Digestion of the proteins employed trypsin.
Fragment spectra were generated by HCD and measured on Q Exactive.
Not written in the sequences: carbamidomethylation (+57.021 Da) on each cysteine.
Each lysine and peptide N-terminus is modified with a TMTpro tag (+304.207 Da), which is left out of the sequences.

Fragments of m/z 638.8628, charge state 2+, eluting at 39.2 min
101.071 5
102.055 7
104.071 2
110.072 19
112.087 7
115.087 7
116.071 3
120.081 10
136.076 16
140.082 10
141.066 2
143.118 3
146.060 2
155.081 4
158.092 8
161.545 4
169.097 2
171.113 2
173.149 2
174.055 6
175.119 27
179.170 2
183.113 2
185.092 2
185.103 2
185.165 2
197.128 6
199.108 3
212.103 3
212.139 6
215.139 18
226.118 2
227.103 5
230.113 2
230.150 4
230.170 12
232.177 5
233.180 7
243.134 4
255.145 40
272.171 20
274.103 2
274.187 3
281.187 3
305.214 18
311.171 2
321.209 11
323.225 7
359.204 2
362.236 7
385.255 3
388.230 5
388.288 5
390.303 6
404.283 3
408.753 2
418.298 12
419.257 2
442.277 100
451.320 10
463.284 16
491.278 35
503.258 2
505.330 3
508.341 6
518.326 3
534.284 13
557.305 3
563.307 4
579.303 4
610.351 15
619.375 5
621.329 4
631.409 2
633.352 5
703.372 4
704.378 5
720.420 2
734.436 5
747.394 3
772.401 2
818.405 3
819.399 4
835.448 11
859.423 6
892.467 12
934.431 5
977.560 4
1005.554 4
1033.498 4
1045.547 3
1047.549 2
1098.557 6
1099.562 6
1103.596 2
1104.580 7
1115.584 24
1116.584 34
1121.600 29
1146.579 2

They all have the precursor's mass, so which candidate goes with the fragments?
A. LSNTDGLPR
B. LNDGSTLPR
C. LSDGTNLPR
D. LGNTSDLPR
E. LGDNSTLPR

LSNTDGLPR, candidate A. Matched b and y ion counts: 14 for A, 8 for B, 9 for C, 7 for D and 8 for E.

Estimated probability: 99%
What each peak is: y4 (442.277) | y2-NH3 (255.145) | y1 (175.119) | y2 (272.171) | cleaved tag (305.214) | b1 (418.298) | b6 (892.467) | b5 (835.448) | y1-NH3 (158.092) | immonium R-NH3 (112.087) | y8 (859.423) | a1 (390.303) | b3 (619.375) | a7 (977.560) | b7 (1005.554) | y3 (385.255) | b2 (505.330) | y5 (557.305) | internal-TDG (274.103) | b4 (720.420) | y7 (772.401)